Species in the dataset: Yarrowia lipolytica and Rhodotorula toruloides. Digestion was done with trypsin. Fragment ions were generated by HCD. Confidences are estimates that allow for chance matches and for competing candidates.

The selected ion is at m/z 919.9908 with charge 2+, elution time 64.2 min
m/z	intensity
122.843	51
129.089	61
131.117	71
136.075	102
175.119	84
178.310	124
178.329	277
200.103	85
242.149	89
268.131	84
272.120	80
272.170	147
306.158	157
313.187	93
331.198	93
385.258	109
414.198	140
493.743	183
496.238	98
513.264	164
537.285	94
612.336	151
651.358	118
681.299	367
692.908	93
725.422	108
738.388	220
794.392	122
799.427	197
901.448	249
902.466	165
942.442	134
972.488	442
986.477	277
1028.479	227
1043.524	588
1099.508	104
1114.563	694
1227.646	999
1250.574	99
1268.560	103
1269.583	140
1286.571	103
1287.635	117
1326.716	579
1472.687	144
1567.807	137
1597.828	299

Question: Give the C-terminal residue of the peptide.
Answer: Arginine, i.e. R.

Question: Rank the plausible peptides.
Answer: LQGDVVLAAAYSHELPR
Confidence: high, 99%

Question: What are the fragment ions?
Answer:
175.119  y1
272.170  y2
385.258  y3
651.358  y5
738.388  y6
901.448  y7
972.488  y8
1043.524  y9
1114.563  y10
1227.646  y11
1326.716  y12
1597.828  y15
799.427  y15++
242.149  b2
414.198  b4
513.264  b5
612.336  b6
725.422  b7
1567.807  b15
496.238  b5-NH3
136.075  Imm-Y

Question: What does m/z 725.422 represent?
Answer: The annotation at m/z 725.422 is b7, which stands for the first 7 residues (LQGDVVL), charge 1+.

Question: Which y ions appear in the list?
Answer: y1, y2, y3, y5, y6, y7, y8, y9, y10, y11, y12 and y15.

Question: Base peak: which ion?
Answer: The signal at m/z 1227.646 is annotated y11: the last 11 residues (LAAAYSHELPR), charge 1+.